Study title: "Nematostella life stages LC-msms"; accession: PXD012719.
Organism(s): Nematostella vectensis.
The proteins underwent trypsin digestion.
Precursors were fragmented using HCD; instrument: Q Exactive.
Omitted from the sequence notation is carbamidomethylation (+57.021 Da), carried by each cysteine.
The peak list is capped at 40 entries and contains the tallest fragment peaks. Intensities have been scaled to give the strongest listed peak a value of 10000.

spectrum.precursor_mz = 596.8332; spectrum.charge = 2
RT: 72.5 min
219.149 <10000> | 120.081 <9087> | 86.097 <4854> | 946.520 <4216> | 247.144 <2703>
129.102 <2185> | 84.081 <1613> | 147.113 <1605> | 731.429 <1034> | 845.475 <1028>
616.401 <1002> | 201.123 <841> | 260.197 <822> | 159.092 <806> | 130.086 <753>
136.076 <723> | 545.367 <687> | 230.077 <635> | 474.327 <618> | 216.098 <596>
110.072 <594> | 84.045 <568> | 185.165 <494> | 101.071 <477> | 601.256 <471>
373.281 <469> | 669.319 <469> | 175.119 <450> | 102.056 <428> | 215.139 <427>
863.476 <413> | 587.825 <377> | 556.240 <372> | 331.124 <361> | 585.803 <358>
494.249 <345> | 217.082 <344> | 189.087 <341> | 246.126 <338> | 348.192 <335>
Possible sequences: {"FVTNDAATIIK": "confident"}
Mods: none; Calculated monoisotopic mass: 1191.6499 Da; Precursor error: +1.6 ppm; Share of listed intensity explained: 85%; Protein match: T-complex protein 1 subunit theta (NEMVEDRAFT_v1g244189, A7SBU6); Species: Nematostella vectensis; Observed mass: 1191.652 Da
Peak identities: a2 = 219.149, F immonium = 120.081, L/I immonium = 86.097, y9 = 946.520, b2 = 247.144, y1-H2O = 129.102, K-NH3 immonium = 84.081, y1 = 147.113, y7 = 731.429, y8 = 845.475, y6 = 616.401, internal VT = 201.123, y2 = 260.197, y1-NH3 = 130.086, y5 = 545.367, internal ND = 230.077, y4 = 474.327, internal TN = 216.098, y3 = 373.281, internal TI = 215.139, parent-H2O++ = 587.825, internal TND = 331.124, b3 = 348.192